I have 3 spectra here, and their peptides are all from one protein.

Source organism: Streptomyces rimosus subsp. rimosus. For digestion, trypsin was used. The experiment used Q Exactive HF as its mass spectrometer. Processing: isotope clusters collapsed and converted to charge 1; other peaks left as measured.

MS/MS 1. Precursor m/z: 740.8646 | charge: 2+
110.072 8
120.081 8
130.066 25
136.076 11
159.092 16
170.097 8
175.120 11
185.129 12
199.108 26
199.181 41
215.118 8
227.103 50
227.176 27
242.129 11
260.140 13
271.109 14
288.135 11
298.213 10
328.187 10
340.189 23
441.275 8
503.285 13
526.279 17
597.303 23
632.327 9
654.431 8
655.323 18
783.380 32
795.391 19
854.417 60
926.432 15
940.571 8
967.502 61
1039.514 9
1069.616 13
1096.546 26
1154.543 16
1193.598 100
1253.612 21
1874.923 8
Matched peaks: {"1193.598": "y10", "967.502": "y8", "854.417": "y7", "227.103": "internal PE", "783.380": "y6", "199.108": "internal TP", "1096.546": "y9", "597.303": "y10^2+", "340.189": "internal PEL", "655.323": "y5", "526.279": "y4", "159.092": "Imm-W", "260.140": "a2", "185.129": "internal LA", "175.120": "y1", "288.135": "b2", "120.081": "Imm-F"}
Candidate: WTPELAQEFFGR
Probability correct: 99%
Competing matches: none

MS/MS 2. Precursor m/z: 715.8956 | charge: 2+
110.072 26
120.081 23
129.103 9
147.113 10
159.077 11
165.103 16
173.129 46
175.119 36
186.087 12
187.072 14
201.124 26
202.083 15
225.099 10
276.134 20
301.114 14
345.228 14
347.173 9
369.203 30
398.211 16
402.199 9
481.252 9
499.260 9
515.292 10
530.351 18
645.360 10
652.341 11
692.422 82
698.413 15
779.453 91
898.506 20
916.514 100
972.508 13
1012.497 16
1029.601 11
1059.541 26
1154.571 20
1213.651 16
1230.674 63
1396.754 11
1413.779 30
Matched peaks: {"916.514": "y8", "779.453": "y7", "692.422": "y6", "1230.674": "y11", "173.129": "a2", "175.119": "y1", "201.124": "b2", "110.072": "Imm-H", "898.506": "y8-H2O", "1213.651": "y11-NH3", "202.083": "internal SN", "345.228": "y3", "652.341": "b6", "1029.601": "y9", "225.099": "internal HS", "402.199": "b4"}
Candidate: TVSNLHSPLHAVR
Probability correct: 99%
Competing matches: none

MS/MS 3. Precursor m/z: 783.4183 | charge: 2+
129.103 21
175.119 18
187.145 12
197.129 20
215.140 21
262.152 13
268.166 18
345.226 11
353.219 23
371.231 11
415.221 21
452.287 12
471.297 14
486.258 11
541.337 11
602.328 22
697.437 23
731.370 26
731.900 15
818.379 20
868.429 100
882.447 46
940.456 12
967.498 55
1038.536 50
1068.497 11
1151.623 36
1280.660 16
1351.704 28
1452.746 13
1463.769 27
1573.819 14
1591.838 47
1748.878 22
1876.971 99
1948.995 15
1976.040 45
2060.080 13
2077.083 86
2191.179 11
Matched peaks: {"868.429": "y8", "967.498": "y9", "1038.536": "y10", "1151.623": "y11", "1351.704": "y13", "731.370": "y7", "602.328": "y6", "415.221": "b4", "215.140": "b2", "197.129": "b2-H2O", "175.119": "y1", "268.166": "b3-H2O", "1280.660": "y12", "1452.746": "y14", "187.145": "a2", "345.226": "y3"}
Candidate: LTAELAVHEAGEGLR
Probability correct: 99%
Competing matches: none

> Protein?
DUF885 domain-containing protein (SRIMR7_37235, A0ABY3ZEA7).

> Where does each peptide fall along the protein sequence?
LTAELAVHEAGEGLR (91-105), TVSNLHSPLHAVR (106-118), WTPELAQEFFGR (478-489).

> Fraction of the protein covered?
7% of the sequence (40 out of 564 residues).